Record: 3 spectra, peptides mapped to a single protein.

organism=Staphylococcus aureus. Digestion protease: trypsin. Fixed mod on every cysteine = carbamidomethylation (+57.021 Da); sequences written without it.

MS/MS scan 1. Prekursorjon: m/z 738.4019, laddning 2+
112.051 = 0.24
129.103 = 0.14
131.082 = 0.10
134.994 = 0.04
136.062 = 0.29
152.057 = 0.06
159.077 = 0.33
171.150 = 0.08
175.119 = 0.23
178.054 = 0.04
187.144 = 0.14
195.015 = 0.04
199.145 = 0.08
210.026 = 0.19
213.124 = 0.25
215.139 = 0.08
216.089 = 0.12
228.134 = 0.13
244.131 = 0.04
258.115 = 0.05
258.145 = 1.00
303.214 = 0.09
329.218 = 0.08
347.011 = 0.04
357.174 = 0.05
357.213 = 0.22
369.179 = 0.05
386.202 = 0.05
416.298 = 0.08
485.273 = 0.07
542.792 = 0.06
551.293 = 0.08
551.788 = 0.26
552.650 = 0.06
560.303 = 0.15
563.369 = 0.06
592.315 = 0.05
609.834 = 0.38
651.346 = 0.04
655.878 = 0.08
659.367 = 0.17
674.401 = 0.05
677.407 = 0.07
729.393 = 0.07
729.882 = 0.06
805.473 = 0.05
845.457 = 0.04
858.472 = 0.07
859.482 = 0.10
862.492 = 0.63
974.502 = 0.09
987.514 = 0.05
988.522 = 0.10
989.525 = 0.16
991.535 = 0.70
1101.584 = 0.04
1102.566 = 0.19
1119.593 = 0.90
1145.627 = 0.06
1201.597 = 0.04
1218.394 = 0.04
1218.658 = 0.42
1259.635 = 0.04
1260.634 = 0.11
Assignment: SAVVQEGQNFLKR 99%
Fragment annotation: y1 175.119 | y2 303.214 | y3 416.298 | y4 563.369 | y5 677.407 | y6 805.473 | y7 862.492 | y8 991.535 | y9 1119.593 | y9++ 560.303 | y10 1218.658 | y10++ 609.834 | y11++ 659.367 | b2 159.077 | b3 258.145 | b4 357.213 | b5 485.273 | b12++ 651.346 | y7-NH3 845.457 | y8-NH3 974.502 | y9-H2O 1101.584 | y9-NH3 1102.566 | y9-H2O++ 551.293 | y9-NH3++ 551.788 | a2 131.082 | a4 329.218 | precursor-H2O++ 729.393 | VV-CO internal 171.150 | VV internal 199.145 | VQ internal 228.134

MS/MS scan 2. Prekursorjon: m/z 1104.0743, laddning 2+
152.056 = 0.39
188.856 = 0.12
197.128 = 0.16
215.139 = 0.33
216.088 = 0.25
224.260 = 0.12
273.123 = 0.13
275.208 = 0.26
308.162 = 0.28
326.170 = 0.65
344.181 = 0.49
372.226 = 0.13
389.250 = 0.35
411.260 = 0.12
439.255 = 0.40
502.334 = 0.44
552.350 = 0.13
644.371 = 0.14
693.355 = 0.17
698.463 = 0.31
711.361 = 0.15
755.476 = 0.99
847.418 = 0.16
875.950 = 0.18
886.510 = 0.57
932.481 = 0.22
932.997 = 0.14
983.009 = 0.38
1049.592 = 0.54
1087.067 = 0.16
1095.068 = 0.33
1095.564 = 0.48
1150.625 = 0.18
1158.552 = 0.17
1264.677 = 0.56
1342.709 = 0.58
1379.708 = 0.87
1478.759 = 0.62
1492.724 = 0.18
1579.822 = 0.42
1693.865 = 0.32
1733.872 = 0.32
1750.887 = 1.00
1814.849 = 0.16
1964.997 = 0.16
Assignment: ELTLGNTVDNTYMGPVINKK 99%
Fragment annotation: y2 275.208 | y3 389.250 | y4 502.334 | y6 698.463 | y7 755.476 | y8 886.510 | y9 1049.592 | y10 1150.625 | y11 1264.677 | y12 1379.708 | y13 1478.759 | y14 1579.822 | y15 1693.865 | y15++ 847.418 | y16 1750.887 | y16++ 875.950 | y17++ 932.481 | y18 1964.997 | y18++ 983.009 | b3 344.181 | b11 1158.552 | y3-NH3 372.226 | y16-NH3 1733.872 | b3-H2O 326.170 | b4-H2O 439.255 | b7-H2O 711.361 | a2 215.139 | precursor-H2O++ 1095.068 | precursor-NH3++ 1095.564 | PV internal 197.128 | PVINK internal 552.350

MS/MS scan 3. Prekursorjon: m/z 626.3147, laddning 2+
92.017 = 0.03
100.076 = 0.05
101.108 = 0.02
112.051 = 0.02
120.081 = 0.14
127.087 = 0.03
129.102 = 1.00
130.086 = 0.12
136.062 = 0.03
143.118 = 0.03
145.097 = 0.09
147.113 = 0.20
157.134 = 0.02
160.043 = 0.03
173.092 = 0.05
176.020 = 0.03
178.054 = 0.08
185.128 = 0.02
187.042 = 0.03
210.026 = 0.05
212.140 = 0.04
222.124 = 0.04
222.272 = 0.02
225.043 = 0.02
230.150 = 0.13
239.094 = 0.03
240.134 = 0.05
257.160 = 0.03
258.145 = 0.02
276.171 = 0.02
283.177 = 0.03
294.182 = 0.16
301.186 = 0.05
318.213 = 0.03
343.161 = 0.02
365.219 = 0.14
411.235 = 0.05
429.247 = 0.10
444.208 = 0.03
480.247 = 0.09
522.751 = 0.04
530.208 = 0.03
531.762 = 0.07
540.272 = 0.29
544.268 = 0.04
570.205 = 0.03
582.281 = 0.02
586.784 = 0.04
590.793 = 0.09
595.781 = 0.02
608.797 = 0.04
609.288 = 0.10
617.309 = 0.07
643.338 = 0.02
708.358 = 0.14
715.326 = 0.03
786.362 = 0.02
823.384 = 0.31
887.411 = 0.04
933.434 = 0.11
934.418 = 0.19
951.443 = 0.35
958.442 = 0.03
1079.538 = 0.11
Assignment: ATKQDVEDAFK 99%
Fragment annotation: y1 147.113 | y2 294.182 | y3 365.219 | y4 480.247 | y5 609.288 | y6 708.358 | y7 823.384 | y8 951.443 | y9 1079.538 | y9++ 540.272 | y10++ 590.793 | b2 173.092 | b3 301.186 | b4 429.247 | b5 544.268 | b6 643.338 | b8 887.411 | b8++ 444.208 | b9 958.442 | y1-H2O 129.102 | y1-NH3 130.086 | y2-H2O 276.171 | y8-H2O 933.434 | y8-NH3 934.418 | y9-NH3++ 531.762 | y10-NH3++ 582.281 | b3-H2O 283.177 | b4-H2O 411.235 | a2 145.097 | precursor-H2O++ 617.309 | TK-H2O internal 212.140 | TK internal 230.150 | KQ internal 257.160 | QDV internal 343.161 | immonium K 101.108 | immonium F 120.081

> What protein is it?
1-pyrroline-5-carboxylate dehydrogenase (rocA, P63939).

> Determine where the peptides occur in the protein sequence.
ATKQDVEDAFK (70-80), SAVVQEGQNFLKR (270-282), ELTLGNTVDNTYMGPVINKK (346-365).

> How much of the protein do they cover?
The sequence coverage is 44 of 514 residues, equal to 9%.